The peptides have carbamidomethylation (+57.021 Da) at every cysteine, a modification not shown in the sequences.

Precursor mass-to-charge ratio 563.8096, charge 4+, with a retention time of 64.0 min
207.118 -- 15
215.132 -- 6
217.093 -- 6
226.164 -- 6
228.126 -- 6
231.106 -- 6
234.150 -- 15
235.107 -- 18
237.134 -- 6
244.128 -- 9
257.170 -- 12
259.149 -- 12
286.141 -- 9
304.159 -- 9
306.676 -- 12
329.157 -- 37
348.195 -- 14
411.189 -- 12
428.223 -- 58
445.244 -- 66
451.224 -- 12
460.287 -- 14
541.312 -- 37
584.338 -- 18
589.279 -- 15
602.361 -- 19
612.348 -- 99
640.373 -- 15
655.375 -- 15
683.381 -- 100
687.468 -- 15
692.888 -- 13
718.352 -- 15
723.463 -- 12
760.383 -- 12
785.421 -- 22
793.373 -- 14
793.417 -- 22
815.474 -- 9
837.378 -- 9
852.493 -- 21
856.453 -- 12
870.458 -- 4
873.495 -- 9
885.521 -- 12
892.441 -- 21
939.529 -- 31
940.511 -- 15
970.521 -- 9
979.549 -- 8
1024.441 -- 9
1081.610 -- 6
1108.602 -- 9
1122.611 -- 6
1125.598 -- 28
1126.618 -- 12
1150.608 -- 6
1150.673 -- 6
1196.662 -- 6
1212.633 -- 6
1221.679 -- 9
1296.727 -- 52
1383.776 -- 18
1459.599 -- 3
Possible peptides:
- RGDVLAAWSGIRPLVTDPNSK - very strong, 99%
Modified residues: none
Molecular formula: C99H162N30O30
Monoisotopic mass: 2251.2073 Da
Error: +0.9 ppm
Matched intensity: 49%
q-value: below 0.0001
Annotation: {"y4": 445.244, "y7": 760.383, "y9": 970.521, "y12": 1296.727, "y13": 1383.776, "y14^2": 785.421, "y16^2": 856.453, "b3": 329.157, "b4": 428.223, "b5": 541.312, "b6": 612.348, "b6^2": 306.676, "b7": 683.381, "b11": 1126.618, "y11-H2O": 1221.679, "b11-H2O": 1108.602}

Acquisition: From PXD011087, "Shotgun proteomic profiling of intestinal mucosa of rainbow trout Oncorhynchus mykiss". Taxon: Oncorhynchus mykiss. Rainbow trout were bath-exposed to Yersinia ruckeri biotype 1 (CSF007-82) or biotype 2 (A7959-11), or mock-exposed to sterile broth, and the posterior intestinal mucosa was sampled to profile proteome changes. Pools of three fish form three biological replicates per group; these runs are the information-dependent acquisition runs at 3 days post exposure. Sample details: material: posterior intestinal mucosa; treatment: Yersinia ruckeri biotype 1 (CSF007-82) bath exposure; time: 3 days post exposure; extract: FASP tryptic digest. The digesting enzyme was trypsin. The instrument used was TripleTOF 5600.